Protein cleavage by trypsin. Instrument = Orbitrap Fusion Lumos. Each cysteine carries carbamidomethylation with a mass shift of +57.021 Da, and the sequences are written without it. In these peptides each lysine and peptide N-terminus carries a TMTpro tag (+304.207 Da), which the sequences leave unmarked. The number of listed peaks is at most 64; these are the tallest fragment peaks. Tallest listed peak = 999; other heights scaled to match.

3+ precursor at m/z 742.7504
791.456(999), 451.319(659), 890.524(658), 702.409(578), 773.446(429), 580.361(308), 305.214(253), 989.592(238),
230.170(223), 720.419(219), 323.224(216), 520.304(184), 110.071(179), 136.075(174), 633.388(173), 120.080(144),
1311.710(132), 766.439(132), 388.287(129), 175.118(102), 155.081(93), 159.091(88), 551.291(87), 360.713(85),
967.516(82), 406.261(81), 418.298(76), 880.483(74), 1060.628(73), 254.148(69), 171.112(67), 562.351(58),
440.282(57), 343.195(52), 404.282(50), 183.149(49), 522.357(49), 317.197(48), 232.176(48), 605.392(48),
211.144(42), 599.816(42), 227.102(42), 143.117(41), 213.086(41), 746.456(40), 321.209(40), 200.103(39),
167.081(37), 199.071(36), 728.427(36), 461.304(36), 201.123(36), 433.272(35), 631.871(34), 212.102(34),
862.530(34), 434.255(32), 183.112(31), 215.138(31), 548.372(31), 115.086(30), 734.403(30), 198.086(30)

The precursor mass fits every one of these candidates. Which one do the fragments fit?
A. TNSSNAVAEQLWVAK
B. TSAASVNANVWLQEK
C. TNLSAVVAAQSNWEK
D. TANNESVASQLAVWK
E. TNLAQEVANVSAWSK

Answer C: TNLSAVVAAQSNWEK.

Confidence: 99%
Peak labels:
  143.117 internal AV-CO
  159.091 imm. W
  171.112 internal AV
  183.112 internal LS-H2O
  200.103 internal AQ
  201.123 internal LS
  305.214 tag ion
  406.261 b1
  451.319 y1
  520.304 b2
  562.351 y2-H2O
  580.361 y2
  605.392 a3
  633.388 b3
  702.409 b4-H2O
  720.419 b4
  766.439 y3
  773.446 b5-H2O
  791.456 b5
  862.530 a6
  880.483 y4
  890.524 b6
  967.516 y5
  989.592 b7
  1060.628 b8